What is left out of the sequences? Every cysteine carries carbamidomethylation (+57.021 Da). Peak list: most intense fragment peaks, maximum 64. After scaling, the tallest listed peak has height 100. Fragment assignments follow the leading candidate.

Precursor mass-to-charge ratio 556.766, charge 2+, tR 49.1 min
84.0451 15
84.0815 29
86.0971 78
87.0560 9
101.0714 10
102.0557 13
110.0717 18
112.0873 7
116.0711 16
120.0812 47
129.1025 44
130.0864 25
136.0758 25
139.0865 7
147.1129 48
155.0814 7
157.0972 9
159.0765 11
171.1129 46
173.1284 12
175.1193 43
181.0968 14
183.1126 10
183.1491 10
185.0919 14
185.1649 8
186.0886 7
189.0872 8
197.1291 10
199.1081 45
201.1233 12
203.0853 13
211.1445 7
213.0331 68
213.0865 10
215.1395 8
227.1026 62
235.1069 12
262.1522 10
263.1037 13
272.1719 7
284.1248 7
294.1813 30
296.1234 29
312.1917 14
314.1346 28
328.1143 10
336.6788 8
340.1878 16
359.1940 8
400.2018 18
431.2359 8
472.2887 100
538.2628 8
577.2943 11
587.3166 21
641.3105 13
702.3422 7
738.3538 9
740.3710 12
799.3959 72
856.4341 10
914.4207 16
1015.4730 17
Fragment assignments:
y4	472.2887
immonium L/I	86.0971
y7	799.3959
a2	171.1129
b2	199.1081
y1	175.1193
b3-H2O	296.1234
b3	314.1346
y5	587.3166
y7^2	400.2018
y9	1015.4730
y8	914.4207
b2-H2O	181.0968
int DP-CO	185.0919
int LS-CO	173.1284
int LS	201.1233
int DPD	328.1143
int PL-CO	183.1491
y2	262.1522
int DP	213.0865
int LS-H2O	183.1126
y6	702.3422
int PL	211.1445
immonium R-NH3	112.0873
Top hit: PTDPDDPLSR
Confidence: 99%
Modifications: none; Molecular formula: C46H73N13O19; Calculated mass: 1111.5146 Da; Share of listed intensity explained: 48%; Cleavages seen: 8 of 9; Protein: Pre-mRNA-splicing factor RBM22 (rbm-22, Q22412); Neutral mass: 1111.517 Da

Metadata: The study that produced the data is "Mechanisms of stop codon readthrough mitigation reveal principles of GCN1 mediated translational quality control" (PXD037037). The study's record names Caenorhabditis elegans and Homo sapiens. enzyme=trypsin. Setup: Q Exactive HF, HCD.